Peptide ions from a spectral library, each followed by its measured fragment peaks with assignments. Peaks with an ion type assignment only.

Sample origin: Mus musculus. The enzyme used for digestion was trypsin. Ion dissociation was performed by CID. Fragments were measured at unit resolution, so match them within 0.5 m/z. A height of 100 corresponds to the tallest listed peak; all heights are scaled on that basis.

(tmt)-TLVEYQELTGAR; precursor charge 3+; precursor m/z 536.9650
303.15 43 y(3)+ or a(1)+
387.61 6 y(7)++
404.12 29 y(4)+
418.28 27 b(5)++
469.12 11 y(8)++
482.15 20 b(6)++
517.16 28 y(5)+
530.74 68 prec-H2O+++
543.33 6 b(3)+
546.69 35 b(7)++
603.32 51 b(8)++
646.17 26 y(6)+
647.17 8 y(6)+ isotope
653.74 100 b(9)++
672.18 28 b(4)+
717.79 22 b(11)++
774.30 7 y(7)+
Confidence: 0.99